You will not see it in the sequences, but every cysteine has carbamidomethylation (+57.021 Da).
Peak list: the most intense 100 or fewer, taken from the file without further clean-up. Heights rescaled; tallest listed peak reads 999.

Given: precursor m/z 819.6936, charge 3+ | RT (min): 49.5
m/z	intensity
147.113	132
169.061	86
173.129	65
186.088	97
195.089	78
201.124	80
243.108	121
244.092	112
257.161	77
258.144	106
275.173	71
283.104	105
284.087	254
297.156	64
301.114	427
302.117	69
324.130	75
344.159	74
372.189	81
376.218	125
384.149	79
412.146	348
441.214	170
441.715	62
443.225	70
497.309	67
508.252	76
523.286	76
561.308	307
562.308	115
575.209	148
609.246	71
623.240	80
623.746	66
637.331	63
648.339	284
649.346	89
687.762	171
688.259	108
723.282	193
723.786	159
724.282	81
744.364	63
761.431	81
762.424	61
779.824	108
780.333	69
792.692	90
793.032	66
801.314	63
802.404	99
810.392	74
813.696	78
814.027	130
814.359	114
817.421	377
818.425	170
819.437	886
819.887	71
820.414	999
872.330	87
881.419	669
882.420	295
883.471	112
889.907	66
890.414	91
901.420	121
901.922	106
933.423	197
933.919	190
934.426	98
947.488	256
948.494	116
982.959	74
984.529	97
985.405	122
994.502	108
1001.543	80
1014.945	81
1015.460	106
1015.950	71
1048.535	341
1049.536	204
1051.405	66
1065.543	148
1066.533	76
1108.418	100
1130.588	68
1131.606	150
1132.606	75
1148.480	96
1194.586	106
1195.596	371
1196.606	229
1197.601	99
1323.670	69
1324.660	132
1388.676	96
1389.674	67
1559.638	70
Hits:
  QGDQYSCMVGHEALPM(ox)NFTQK 99%
Modifications: oxidation on M16
Chemical formula: C103H157N29O35S3
Explained intensity: 53%
Backbone bonds with an ion: 16 of 20
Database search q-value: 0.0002
Neutral mass: 2456.059 Da
Order taken from the database: Q1-G2, C7-M8, G10-H11, P15-M16
Assignments:
147.113  y(1)
275.173  y(2)
376.218  y(3)
523.286  y(4)
637.331  y(5)
881.419  y(7)
441.214  y(7)^2
994.502  y(8)
1065.543  y(9)
1194.586  y(10)
1388.676  y(12)
744.364  y(13)^2
889.907  y(15)^2
933.423  y(16)^2
1014.945  y(17)^2
186.088  b(2)
301.114  b(3)
257.161  y(2)-H2O
258.144  y(2)-NH3
817.421  y(7)-CH4SO
1001.543  y(9)-CH4SO
1130.588  y(10)-CH4SO
1324.660  y(12)-CH4SO
901.420  y(16)-CH4SO^2
982.959  y(17)-CH4SO^2
169.061  b(2)-NH3
283.104  b(3)-H2O
284.087  b(3)-NH3
412.146  b(4)-NH3
575.209  b(5)-NH3
1051.405  b(9)-H2O
1108.418  b(10)-H2O
623.240  b(11)-H2O^2
687.762  b(12)-H2O^2
723.282  b(13)-H2O^2
1559.638  b(14)-NH3
779.824  b(14)-H2O^2
813.696  prec-H2O^3
814.027  prec-NH3^3
195.089  int GH
244.092  int DQ
324.130  int GHE
302.117  b(3) isotope
441.715  y(7)^2 isotope
623.746  b(11)-H2O^2 isotope
688.259  b(12)-H2O^2 isotope
723.786  b(13)-H2O^2 isotope
724.282  b(13)-H2O^2 2nd isotope
780.333  b(14)-H2O^2 isotope
814.359  prec-NH3^3 isotope
818.425  y(7)-CH4SO isotope
882.420  y(7) isotope
890.414  y(15)^2 isotope
901.922  y(16)-CH4SO^2 isotope
933.919  y(16)^2 isotope
934.426  y(16)^2 2nd isotope
1389.674  y(12) isotope

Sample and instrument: The specimen is from Mus musculus. The study asks how loss of the intracellular protein disulphide isomerase ERp5 (Pdia6) affects platelet ER stress and secretion, using mice with a platelet-specific ERp5 knockout (Pf4Cre+/ERp5fl/fl) and wild-type controls. Platelet lysates and thrombin-activated releasates were profiled by label-free proteomics. Recorded for this sample: genotype: wild type; material: platelet releasate; treatment: thrombin 0.5 U/ml; time: 5 min; sex: male. Cleaved with trypsin. The mass spectrometer used was Q Exactive HF, with HCD as the fragmentation method.